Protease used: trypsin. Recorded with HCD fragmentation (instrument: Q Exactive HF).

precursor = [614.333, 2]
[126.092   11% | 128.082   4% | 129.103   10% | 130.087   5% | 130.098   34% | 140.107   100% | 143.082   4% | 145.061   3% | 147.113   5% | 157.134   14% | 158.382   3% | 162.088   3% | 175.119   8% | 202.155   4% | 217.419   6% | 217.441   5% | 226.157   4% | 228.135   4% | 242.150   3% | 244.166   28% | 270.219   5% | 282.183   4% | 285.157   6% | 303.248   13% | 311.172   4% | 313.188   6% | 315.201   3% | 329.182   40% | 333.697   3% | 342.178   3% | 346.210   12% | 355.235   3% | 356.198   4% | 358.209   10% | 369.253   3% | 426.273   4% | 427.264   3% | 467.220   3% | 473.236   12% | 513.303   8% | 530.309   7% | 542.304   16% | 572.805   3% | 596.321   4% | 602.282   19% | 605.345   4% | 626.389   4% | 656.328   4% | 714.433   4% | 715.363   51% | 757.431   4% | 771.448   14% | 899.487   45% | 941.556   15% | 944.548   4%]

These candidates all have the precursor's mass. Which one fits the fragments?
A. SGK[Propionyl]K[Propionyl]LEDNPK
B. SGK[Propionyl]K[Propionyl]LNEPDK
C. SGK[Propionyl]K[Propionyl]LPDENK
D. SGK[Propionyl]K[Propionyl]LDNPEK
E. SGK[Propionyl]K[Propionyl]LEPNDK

(A)

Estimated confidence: 90%
Peak identities: 129.103 [y1-H2O]; 130.087 [y1-NH3]; 145.061 [b2]; 147.113 [y1]; 226.157 [y2-H2O]; 242.150 [GK[Propionyl] internal]; 244.166 [y2]; 311.172 [b3-H2O]; 329.182 [b3]; 358.209 [y3]; 369.253 [K[Propionyl]K[Propionyl] internal]; 426.273 [GK[Propionyl]K[Propionyl] internal]; 473.236 [y4]; 513.303 [b4]; 542.304 [y8²⁺]; 602.282 [y5]; 626.389 [b5]; 715.363 [y6]; 899.487 [y7]